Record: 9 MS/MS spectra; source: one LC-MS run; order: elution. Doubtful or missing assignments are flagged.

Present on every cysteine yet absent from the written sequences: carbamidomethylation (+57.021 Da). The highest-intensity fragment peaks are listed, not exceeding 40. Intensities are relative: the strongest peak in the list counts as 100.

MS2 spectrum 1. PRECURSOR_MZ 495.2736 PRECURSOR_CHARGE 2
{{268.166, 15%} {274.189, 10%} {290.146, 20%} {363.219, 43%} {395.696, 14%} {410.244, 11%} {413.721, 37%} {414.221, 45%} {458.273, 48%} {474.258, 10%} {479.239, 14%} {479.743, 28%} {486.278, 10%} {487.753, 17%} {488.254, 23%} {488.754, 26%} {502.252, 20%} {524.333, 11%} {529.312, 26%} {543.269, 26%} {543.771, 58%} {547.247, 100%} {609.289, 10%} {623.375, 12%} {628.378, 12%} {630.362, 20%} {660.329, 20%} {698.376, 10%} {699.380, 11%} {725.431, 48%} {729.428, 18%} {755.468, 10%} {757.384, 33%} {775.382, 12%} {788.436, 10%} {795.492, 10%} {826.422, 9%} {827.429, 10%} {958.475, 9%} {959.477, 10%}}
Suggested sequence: YTPGIPVSR (75%)
Annotation: y4 at 458.273, y6 at 628.378, y7 at 725.431, y7^2 at 363.219, prec-H2O^2 at 486.278

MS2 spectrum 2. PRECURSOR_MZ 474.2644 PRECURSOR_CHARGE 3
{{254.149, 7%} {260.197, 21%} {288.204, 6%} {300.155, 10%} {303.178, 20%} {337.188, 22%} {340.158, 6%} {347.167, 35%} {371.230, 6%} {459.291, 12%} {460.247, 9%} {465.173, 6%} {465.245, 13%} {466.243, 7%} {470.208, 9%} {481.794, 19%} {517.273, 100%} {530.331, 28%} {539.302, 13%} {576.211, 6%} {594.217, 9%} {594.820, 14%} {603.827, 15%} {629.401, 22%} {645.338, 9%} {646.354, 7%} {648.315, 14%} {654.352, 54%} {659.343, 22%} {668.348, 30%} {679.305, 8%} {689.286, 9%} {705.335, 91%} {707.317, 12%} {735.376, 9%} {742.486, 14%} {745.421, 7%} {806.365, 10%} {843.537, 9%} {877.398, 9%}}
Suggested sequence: LTEDHT[Dehydrated]LVAAQLK (70%); else LTED[Dehydrated]HTLVAAQLK (10%)
Annotation (first sequence): y2 at 260.197, y4 at 459.291, y5 at 530.331, y6 at 629.401, y7 at 742.486, y9^2 at 481.794, y10^2 at 539.302, y11^2 at 603.827, y12^2 at 654.352, b6 at 679.305, b6^2 at 340.158, b10^2 at 517.273, y3-NH3 at 371.230, y11-H2O^2 at 594.820, y12-H2O^2 at 645.338, internal EDHT[Dehydrated] at 465.173

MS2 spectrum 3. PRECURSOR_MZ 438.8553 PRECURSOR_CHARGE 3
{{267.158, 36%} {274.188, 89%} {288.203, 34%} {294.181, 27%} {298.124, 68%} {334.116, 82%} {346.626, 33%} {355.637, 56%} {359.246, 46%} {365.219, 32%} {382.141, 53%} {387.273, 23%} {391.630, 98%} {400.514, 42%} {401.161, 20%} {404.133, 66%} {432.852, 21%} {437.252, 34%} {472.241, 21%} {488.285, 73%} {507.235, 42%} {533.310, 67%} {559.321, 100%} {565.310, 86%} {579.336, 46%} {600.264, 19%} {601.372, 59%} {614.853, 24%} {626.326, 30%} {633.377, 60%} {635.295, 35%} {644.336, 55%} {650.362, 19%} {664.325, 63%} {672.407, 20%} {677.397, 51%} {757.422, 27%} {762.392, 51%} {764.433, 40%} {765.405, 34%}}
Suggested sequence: DGEVLDDPAAFK with a calcium ion in place of two protons (+37.947 Da); the site is not settled (40%)
Annotation: y2 at 294.181, y3 at 365.219, y5 at 533.310, y5^2 at 267.158, y9^2 at 507.235, y11^2 at 600.264, y11^3 at 400.514, prec-H2O^3 at 432.852

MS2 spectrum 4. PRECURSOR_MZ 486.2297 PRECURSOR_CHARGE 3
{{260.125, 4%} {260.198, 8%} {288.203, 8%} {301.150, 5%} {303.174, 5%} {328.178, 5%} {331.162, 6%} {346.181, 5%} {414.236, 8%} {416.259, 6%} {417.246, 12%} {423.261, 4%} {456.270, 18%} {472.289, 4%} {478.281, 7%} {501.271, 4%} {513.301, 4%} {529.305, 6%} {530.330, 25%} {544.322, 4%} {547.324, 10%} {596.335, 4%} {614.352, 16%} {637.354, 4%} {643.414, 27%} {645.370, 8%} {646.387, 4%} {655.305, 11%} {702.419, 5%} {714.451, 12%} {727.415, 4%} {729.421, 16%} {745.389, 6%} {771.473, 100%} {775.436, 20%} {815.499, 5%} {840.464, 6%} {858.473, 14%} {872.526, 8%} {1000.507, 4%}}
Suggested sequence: FDGHSFEDVYLK (85%)
Precursor mass error: +0.2 ppm
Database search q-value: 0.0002
Organism: Myxococcus xanthus
Annotation: y2 at 260.198, y3 at 423.261, y5 at 637.354, y8 at 1000.507, y11^2 at 655.305

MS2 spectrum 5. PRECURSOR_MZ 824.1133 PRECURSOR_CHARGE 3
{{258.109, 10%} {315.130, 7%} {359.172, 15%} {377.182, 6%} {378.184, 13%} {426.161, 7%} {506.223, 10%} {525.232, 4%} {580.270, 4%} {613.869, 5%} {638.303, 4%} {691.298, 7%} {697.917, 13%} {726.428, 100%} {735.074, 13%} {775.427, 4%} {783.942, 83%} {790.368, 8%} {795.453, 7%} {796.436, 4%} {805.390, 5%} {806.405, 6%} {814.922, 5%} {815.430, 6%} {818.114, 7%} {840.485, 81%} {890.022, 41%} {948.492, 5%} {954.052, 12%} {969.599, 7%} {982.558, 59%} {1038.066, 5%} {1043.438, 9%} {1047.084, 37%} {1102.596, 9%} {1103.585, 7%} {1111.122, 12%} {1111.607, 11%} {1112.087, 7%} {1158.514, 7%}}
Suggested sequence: AYAAAGADVVLAARRLPELEDAAR as its M+1 isotope (60%)
Annotation: y15^2 at 840.485, y16^2 at 890.022, y20^2 at 1047.084, b4 at 377.182, b8 at 691.298, b9 at 790.368, y20-H2O^2 at 1038.066, b4-H2O at 359.172, b22-H2O^2 at 1103.585, prec-NH3^3 at 818.114, internal DAA at 258.109, internal AGAD at 315.130

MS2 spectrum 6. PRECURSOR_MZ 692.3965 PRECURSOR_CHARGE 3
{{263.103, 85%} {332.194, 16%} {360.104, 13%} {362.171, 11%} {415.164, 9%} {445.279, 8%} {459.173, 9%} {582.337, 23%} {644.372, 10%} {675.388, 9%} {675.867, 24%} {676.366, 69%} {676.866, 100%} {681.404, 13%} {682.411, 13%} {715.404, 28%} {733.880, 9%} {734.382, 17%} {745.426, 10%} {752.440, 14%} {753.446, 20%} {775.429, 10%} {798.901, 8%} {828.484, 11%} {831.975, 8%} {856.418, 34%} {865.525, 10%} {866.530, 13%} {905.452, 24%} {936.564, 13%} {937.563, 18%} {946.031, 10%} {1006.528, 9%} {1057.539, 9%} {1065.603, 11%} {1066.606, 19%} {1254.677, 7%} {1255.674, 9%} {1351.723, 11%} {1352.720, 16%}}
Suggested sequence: IAEVLHIN[Deamidated]DLKLPEGVSVK (85%)
Precursor mass error: +0.1 ppm
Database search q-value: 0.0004
Organism: Myxococcus xanthus
Annotation: y7 at 715.404, y8 at 828.484, y14^2 at 775.429, y15^2 at 831.975, y17^2 at 946.031, b6^2 at 332.194, b9 at 1006.528

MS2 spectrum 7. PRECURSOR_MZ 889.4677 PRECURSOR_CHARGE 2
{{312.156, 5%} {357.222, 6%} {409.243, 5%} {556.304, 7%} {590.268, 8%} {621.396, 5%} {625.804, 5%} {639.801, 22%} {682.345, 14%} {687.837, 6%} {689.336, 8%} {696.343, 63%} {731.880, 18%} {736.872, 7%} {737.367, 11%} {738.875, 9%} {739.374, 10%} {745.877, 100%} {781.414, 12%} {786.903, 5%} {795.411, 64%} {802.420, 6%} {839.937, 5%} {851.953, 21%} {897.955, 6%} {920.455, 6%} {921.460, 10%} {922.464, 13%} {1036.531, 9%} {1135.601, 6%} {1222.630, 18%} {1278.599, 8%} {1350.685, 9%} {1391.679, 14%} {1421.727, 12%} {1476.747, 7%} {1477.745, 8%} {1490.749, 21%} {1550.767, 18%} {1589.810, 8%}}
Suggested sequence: VKEAQSVNEGDVLVVLG plus a sodium ion in place of a proton (+21.982 Da), site not determined (90%)
Organism: Myxococcus xanthus
Annotation: y10 at 1036.531, y11 at 1135.601, y12 at 1222.630, y13 at 1350.685, y14 at 1421.727, y15 at 1550.767, y16^2 at 839.937, b5 at 556.304, b11^2 at 590.268, b12 at 1278.599, b12^2 at 639.801, b13 at 1391.679, b13^2 at 696.343, b14 at 1490.749, b14^2 at 745.877, b15 at 1589.810, b15^2 at 795.411, b16^2 at 851.953, b14-H2O^2 at 736.872, b14-NH3^2 at 737.367, b15-NH3^2 at 786.903

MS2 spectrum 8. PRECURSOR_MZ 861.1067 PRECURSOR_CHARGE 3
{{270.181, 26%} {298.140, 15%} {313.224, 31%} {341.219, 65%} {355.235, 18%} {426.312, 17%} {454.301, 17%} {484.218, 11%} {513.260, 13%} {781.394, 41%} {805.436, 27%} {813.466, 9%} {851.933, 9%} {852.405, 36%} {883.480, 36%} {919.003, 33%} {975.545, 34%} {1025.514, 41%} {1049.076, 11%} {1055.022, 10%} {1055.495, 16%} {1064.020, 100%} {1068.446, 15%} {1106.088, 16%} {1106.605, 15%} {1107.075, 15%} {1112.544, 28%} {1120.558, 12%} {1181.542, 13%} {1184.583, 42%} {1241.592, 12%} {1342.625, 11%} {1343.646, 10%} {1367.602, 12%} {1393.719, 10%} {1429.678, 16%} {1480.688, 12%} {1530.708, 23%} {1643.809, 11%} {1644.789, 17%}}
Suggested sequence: IVGAIPEAWLTSTESPFPTAEAHR as its M+1 isotope (99%)
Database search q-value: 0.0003
Organism: Myxococcus xanthus
Annotation: y7 at 781.394, y9 at 1025.514, y9^2 at 513.260, y10 at 1112.544, y11 at 1241.592, y12 at 1342.625, y13 at 1429.678, y14 at 1530.708, y15 at 1643.809, y19^2 at 1064.020, y20^2 at 1120.558, y22^2 at 1184.583, b3 at 270.181, b4 at 341.219, b5 at 454.301, y19-NH3^2 at 1055.495, a4 at 313.224, internal PEA at 298.140, internal PEAW at 484.218

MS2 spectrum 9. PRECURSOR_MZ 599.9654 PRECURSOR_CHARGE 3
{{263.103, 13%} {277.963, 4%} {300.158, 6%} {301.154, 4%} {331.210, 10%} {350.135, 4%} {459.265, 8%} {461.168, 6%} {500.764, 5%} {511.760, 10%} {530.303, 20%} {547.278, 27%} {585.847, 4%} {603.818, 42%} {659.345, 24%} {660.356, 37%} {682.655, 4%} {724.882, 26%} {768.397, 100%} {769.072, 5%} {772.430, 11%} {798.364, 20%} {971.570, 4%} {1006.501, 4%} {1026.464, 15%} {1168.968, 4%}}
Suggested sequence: not identified

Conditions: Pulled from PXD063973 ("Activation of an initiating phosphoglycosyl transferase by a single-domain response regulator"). This sample is of Myxococcus xanthus DK 1622 origin. Recorded for this sample: strain: DK1622 background; material: cells. Cleaved with trypsin. Acquired on Orbitrap Exploris 480 with HCD.